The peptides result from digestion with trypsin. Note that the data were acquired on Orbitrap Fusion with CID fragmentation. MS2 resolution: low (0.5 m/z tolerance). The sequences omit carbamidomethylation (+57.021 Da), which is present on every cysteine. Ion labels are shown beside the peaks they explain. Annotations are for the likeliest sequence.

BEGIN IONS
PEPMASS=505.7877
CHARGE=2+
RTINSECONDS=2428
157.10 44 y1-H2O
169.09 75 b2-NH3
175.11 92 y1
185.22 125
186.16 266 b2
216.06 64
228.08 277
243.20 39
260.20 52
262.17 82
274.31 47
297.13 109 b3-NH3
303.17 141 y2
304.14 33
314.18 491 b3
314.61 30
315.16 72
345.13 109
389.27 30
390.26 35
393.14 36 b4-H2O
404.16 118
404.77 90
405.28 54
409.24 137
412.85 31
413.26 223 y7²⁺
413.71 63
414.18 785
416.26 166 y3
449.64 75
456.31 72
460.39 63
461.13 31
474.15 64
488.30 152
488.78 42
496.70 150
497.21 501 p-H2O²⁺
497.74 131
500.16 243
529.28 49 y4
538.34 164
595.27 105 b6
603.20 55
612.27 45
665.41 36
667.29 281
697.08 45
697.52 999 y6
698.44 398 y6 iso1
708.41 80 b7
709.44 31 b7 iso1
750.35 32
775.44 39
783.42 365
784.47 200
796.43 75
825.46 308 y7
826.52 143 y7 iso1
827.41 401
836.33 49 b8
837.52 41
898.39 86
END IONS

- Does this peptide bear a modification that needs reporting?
  No, nothing to report.

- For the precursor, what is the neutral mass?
  Taking the proton mass 1.00728 off the m/z and then multiplying by 2 gives 1009.561 Da.

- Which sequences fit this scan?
  * GQQPALLQR: 0.99

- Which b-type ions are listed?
  b2, b3, b6, b7 and b8.

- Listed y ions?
  y1, y2, y3, y4, y6 and y7.

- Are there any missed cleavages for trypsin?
  No missed sites.